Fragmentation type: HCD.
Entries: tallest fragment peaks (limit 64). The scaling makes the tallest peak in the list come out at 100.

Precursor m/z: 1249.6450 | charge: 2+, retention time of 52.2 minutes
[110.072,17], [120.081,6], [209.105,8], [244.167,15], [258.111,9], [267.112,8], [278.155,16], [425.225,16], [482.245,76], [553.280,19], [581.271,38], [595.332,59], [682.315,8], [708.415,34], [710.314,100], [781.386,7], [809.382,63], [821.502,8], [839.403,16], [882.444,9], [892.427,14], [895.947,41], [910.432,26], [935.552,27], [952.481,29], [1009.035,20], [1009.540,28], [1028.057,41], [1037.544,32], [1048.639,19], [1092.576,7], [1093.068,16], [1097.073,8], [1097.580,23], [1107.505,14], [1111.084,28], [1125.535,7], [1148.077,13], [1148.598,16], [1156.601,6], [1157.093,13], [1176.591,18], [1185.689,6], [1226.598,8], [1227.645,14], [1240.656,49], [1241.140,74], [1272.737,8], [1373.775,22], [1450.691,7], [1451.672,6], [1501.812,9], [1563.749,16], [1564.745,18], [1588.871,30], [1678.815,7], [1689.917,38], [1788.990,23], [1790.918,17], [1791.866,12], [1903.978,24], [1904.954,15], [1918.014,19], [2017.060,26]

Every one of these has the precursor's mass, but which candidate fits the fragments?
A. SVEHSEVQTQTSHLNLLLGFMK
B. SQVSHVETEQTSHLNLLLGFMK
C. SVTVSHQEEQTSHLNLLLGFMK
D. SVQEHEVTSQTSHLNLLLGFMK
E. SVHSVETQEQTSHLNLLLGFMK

SVQEHEVTSQTSHLNLLLGFMK, choice D.

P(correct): 99%
Marked peaks:
immonium H: 110.072
immonium F: 120.081
QE internal: 258.111
EH internal: 267.112
y2: 278.155
y3: 425.225
y4: 482.245
a5: 553.280
b5: 581.271
y5: 595.332
y6: 708.415
b6: 710.314
a7: 781.386
b7: 809.382
y7: 821.502
b15 2+: 839.403
a8: 882.444
b8-H2O: 892.427
b16 2+: 895.947
b8: 910.432
y8: 935.552
b17 2+: 952.481
b18 2+: 1009.035
b18 2+ 13C: 1009.540
y18 2+: 1028.057
b19 2+: 1037.544
y9: 1048.639
y19 2+: 1092.576
b10-H2O: 1107.505
b20 2+: 1111.084
b10: 1125.535
y20-NH3 2+: 1148.077
y20 2+: 1156.601
y20 2+ 13C: 1157.093
b21 2+: 1176.591
y10: 1185.689
b11: 1226.598
prec-H2O 2+: 1240.656
prec-NH3 2+: 1241.140
y11: 1272.737
y12: 1373.775
b13: 1450.691
y13: 1501.812
b14: 1563.749
b14 13C: 1564.745
y14: 1588.871
y15: 1689.917
y16: 1788.990
b16: 1790.918
b17: 1903.978
y17: 1918.014
b18: 2017.060